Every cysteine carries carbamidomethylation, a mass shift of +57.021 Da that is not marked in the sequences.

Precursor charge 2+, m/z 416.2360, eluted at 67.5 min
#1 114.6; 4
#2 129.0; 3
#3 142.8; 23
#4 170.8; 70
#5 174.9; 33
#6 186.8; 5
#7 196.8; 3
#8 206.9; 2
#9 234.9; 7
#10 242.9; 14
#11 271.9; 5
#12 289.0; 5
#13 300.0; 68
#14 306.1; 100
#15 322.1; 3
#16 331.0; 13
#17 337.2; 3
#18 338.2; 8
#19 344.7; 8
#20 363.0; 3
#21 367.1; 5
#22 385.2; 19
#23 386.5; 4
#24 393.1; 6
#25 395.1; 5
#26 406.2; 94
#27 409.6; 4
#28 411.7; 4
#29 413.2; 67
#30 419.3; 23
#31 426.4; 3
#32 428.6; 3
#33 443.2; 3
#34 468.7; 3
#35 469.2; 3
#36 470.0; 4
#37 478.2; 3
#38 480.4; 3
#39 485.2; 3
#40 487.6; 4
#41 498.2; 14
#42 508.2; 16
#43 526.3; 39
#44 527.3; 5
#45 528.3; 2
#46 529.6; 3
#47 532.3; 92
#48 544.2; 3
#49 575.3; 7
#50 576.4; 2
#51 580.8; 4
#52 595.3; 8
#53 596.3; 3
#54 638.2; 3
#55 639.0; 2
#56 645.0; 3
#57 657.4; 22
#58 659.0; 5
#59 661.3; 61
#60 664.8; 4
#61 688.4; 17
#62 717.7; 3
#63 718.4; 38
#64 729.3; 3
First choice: LGELIMR
Est. probability: 0.99
Modifications: none; Calculated monoisotopic mass: 830.4684 Da; Share of listed intensity explained: 60%; Cleavages seen: 6 of 6; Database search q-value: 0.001; Precursor neutral mass: 830.457 Da; Order not shown by the fragments: none
Annotation:
174.9  y1
306.1  y2
419.3  y3
532.3  y4
661.3  y5
331.0  y5^2
718.4  y6
300.0  b3
413.2  b4
526.3  b5
657.4  b6
395.1  b4-H2O
508.2  b5-H2O
385.2  a4
527.3  b5 iso1

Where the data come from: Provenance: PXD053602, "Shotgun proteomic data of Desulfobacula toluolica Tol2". Taxonomy: Desulfobacula toluolica Tol2. The study compares proteomes of the sulfate-reducing bacterium Desulfobacula toluolica Tol2 grown on different organic substrates, as part of a comparative proteogenomic analysis of six Desulfobacteraceae members. Soluble proteins were analysed by gel-free shotgun proteomics for each substrate condition. The sample: strain: Tol2; material: cells. Enzyme: trypsin. Data were collected on Bruker Daltonics amaZon series. The fragment scans are low resolution (about ±0.5 m/z).